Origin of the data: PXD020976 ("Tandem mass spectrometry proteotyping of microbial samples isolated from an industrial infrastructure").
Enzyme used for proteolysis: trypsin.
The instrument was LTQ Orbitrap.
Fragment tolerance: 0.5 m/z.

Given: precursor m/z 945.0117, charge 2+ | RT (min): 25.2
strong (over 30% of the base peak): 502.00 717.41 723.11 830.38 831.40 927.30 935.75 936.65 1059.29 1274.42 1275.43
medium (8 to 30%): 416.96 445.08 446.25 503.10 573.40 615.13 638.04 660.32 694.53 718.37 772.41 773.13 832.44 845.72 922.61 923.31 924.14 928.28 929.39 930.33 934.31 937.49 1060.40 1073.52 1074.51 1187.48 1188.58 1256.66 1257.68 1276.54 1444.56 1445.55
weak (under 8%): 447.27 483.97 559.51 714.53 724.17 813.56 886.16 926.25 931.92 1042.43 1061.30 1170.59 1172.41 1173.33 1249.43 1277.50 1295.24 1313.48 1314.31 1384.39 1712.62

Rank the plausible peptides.
(-17.03)-QSFVGLSNKDLGTITLGR
Confidence: near certain

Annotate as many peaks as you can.
a4+ = 416.96; b4+ = 445.08; y4+ = 446.25; y4+ isotope = 447.27; b5-H2O+ = 483.97; b5+ = 502.00; b5+ isotope = 503.10; b6+ = 615.13; y12++ = 638.04; y6+ = 660.32; y13++ = 694.53; y7+ = 717.41; y7+ isotope = 718.37; y14++ = 723.11; y15++ = 772.41; y8-NH3+ = 813.56; y8+ = 830.38; y8+ isotope = 831.40; y16++ = 845.72; b9-H2O+ = 926.25; b9-NH3+ = 927.30; prec-H2O++ = 935.75; b10-NH3+ = 1042.43; b10+ = 1059.29; b10+ isotope = 1060.40; y10+ = 1073.52; y10+ isotope = 1074.51; y11-NH3+ = 1170.59; b11+ = 1172.41; b11+ isotope = 1173.33; y11+ = 1187.48; y11+ isotope = 1188.58; y12-H2O+ = 1256.66; y12-NH3+ = 1257.68; y12+ = 1274.42; y12+ isotope = 1275.43; b13-NH3+ = 1313.48; b13-NH3+ isotope = 1314.31; y14+ = 1444.56; y14+ isotope = 1445.55

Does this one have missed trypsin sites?
The enzyme failed to cut after K9, giving a count of 1.

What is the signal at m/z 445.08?
Ion b4+ is the peak at m/z 445.08: the first 4 residues (QSFV), charge 1+.